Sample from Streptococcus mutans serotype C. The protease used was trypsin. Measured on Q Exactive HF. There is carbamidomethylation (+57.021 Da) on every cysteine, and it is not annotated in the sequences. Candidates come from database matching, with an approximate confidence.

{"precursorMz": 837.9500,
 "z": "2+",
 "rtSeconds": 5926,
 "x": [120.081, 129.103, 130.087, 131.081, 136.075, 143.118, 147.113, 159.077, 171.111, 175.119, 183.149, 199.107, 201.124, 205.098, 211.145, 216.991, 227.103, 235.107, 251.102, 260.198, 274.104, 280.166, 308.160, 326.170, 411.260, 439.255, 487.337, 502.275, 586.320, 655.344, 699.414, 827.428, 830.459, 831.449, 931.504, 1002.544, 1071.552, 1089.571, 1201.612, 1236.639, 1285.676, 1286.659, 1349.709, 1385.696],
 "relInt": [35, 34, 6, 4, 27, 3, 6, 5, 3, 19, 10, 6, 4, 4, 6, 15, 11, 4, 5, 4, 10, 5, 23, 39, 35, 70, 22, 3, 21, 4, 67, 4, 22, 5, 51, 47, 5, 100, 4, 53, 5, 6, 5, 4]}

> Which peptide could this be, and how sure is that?
[Gln->pyro-Glu]-QTLLFSATMPDAIKR
Confidence: very high
Lower-ranked matches: -

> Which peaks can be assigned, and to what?
immonium F 120.081; int SA-CO 131.081; int SA 159.077; y1 175.119; int FS 235.107; b3-H2O 308.160; b3 326.170; a4 411.260; b4 439.255; y4 487.337; b5 586.320; b6-H2O 655.344; y6 699.414; b8-H2O 827.428; y7 830.459; y8 931.504; y9 1002.544; y10-H2O 1071.552; y10 1089.571; y11 1236.639; y12 1349.709

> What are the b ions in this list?
b3, b4 and b5.

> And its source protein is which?
DEAD-box ATP-dependent RNA helicase CshA (cshA, A0AAX1K0W5), residues 176 to 190.

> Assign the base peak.
It is y10 at m/z 1089.571: the last 10 residues (SATMPDAIKR), charge 1+.

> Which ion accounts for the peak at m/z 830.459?
Ion y7 is the peak at m/z 830.459: the last 7 residues (MPDAIKR), charge 1+.